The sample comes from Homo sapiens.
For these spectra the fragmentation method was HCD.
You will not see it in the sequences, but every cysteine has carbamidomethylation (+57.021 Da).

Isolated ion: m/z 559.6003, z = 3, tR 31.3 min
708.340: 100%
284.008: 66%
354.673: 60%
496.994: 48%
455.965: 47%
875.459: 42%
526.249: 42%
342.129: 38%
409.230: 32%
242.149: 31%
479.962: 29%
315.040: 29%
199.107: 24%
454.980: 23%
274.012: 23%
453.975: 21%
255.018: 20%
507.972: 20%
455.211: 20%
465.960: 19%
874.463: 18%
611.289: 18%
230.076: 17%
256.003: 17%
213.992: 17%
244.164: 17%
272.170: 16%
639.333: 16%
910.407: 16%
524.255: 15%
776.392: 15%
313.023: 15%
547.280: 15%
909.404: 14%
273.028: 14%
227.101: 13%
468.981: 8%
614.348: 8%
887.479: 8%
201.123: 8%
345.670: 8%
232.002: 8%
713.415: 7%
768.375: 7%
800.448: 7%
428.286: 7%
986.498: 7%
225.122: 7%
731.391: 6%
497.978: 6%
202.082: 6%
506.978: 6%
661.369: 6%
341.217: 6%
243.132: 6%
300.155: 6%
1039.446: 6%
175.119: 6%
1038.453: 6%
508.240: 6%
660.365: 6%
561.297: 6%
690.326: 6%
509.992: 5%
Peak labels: 175.119 (y_1); 199.107 (a_2); 227.101 (b_2); 272.170 (y_2); 300.155 (int(DLA)); 342.129 (b_3); 345.670 (y_6-H2O^2); 354.673 (y_6^2); 409.230 (y_3); 455.211 (b_4); 508.240 (b_5-H2O); 524.255 (y_4); 526.249 (b_5); 611.289 (y_5); 639.333 (b_6); 690.326 (y_6-H2O); 708.340 (y_6); 768.375 (b_7); 909.404 (y_8); 910.407 (y_8 13C); 1038.453 (y_9)
Top hit: PEDLALESNPSDHPR, 0.99
Modifications: none
Chemical formula: C70H109N21O27
Calculated monoisotopic mass: 1675.7802 Da
Mass error: -0.7 ppm
Backbone bonds with an ion: 12 of 14
Protein's organism: Homo sapiens
Neutral mass: 1675.779 Da
Residues the ladder does not order: P1-E2, S8-N9